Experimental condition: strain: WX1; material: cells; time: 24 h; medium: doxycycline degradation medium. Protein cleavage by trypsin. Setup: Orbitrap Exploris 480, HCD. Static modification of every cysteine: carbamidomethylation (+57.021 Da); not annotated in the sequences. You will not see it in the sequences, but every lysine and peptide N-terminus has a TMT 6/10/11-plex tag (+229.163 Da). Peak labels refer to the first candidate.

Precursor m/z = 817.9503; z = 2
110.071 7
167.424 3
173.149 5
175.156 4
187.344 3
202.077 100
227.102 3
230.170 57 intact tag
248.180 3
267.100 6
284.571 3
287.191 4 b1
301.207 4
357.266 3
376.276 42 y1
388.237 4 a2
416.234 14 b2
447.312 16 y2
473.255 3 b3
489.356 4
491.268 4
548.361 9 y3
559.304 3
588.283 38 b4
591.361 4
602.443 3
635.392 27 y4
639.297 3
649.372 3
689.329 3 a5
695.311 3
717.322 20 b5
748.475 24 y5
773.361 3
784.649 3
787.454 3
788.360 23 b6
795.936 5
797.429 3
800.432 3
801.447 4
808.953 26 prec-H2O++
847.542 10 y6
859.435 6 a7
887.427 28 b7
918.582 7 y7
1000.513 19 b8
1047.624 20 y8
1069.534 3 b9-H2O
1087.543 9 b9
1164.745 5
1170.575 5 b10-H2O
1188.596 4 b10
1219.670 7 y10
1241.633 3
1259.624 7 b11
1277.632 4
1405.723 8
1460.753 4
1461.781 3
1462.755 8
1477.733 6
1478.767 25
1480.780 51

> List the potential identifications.
1. GEGDEAVLSTAK | 0.99

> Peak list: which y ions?
y1, y2, y3, y4, y5, y6, y7, y8 and y10.

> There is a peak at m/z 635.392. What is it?
The ion observed at m/z 635.392 is y4. It represents the last 4 residues (STAK), charge 1+.